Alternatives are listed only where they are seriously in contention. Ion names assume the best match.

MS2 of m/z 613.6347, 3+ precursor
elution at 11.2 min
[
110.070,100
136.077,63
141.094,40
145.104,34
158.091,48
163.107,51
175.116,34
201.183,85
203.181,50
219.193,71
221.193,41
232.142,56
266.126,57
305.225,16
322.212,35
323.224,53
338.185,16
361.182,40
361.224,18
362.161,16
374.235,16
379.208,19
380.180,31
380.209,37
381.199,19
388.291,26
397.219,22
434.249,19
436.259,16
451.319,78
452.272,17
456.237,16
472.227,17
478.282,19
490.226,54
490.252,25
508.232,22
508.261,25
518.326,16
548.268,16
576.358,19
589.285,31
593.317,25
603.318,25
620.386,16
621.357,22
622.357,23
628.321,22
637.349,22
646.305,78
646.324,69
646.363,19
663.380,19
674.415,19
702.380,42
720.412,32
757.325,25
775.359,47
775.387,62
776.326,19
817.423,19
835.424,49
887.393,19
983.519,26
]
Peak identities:
175.116: y1 +R
232.142: y2 +G
361.182: y3 +E
490.226: y4 +E
589.285: y5 +V
646.324: y6 +G
775.359: y7 +E
508.261: b4
720.412: b6 +LV
835.424: b7 +D
158.091: y1-NH3
603.318: b5-H2O
702.380: b6-H2O
817.423: b7-H2O
379.208: internal-LHQ
478.282: internal-HQLV
110.070: immonium H
Likeliest peptide: ELHQLVDTQEGVEEGR - confident, 99%
Modifications: none; Monoisotopic mass: 1837.8806 Da; Mass error: +0.9 ppm; Intensity explained: 32%; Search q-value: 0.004; Measured neutral mass: 1837.882 Da; Order not fixed by the main ion series: E1-Q4, L5-V6, T8-Q9

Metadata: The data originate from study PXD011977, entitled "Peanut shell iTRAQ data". Material from Arachis hypogaea was analysed. The sample: run type: fraction series; material: shell; extract: high-pH reversed-phase peptide fraction; itraq channels: mixed treatment conditions. Digestion protease: trypsin. Spectrometer: TripleTOF 5600.